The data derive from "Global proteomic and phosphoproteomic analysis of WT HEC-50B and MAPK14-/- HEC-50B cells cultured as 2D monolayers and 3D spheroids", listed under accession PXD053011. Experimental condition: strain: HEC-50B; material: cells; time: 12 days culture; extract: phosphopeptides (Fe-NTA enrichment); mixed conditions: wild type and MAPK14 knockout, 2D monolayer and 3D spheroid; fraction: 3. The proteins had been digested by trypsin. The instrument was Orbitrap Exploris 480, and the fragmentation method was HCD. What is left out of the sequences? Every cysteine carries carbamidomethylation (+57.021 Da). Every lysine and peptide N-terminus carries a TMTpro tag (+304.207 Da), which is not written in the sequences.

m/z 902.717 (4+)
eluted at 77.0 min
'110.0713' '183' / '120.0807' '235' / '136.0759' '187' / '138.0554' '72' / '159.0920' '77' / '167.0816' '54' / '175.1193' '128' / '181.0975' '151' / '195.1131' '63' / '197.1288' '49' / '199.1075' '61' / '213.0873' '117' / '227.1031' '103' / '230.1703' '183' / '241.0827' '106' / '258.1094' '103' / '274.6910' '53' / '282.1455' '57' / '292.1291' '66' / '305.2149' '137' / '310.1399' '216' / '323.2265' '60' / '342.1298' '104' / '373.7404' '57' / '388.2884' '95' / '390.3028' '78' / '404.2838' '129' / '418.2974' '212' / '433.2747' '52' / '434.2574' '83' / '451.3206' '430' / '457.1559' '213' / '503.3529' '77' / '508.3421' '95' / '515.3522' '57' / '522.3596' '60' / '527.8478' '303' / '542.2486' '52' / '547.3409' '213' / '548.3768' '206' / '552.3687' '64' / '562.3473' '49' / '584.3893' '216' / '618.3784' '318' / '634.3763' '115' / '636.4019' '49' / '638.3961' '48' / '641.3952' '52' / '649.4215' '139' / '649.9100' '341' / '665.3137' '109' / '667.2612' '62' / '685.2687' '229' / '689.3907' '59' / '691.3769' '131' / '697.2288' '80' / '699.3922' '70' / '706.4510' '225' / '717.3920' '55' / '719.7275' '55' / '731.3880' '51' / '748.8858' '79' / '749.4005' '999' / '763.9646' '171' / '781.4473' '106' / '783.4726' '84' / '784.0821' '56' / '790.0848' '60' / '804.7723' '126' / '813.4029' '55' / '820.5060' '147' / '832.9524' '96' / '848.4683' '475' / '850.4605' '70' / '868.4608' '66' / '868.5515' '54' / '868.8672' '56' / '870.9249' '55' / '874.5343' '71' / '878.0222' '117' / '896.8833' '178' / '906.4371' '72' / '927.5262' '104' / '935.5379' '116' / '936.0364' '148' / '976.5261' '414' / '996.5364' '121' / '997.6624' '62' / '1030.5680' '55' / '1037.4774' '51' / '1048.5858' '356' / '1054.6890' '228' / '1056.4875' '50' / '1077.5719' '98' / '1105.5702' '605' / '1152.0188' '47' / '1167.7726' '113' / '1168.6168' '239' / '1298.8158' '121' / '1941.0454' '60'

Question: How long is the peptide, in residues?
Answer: Its length is 23 residues.

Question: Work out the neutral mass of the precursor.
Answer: The neutral mass is 3606.839 Da, from (m/z − 1.00728) × 4.

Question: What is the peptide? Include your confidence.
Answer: IESDVQEPT[Phospho]EPEDDLDIMLGNKK, high

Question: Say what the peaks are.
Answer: [(749.4005, "b4"), (1105.5702, "b7"), (848.4683, "b5"), (451.3206, "y1"), (976.5261, "b6"), (1048.5858, "y13++"), (649.9100, "y6++"), (527.8478, "y4++"), (685.2687, "internal PEDDLD"), (1054.6890, "y4"), (706.4510, "y7++"), (584.3893, "y5++"), (547.3409, "b2"), (457.1559, "internal PEDD"), (418.2974, "b1"), (763.9646, "y8++"), (936.0364, "y11++ 13C"), (820.5060, "y9++"), (305.2149, "cleaved tag"), (1298.8158, "y6"), (878.0222, "y10++"), (935.5379, "y11++"), (634.3763, "b3"), (1167.7726, "y5"), (342.1298, "internal PED"), (258.1094, "internal QE"), (227.1031, "internal EP"), (1077.5719, "a7"), (390.3028, "a1"), (699.3922, "y13+++"), (997.6624, "y3"), (199.1075, "internal EP-CO"), (641.3952, "y6-NH3++"), (731.3880, "b4-H2O")]

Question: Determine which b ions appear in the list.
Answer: b1, b2, b3, b4, b5, b6 and b7.

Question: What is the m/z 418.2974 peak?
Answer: m/z 418.2974 is b1: the first residue (I), charge 1+.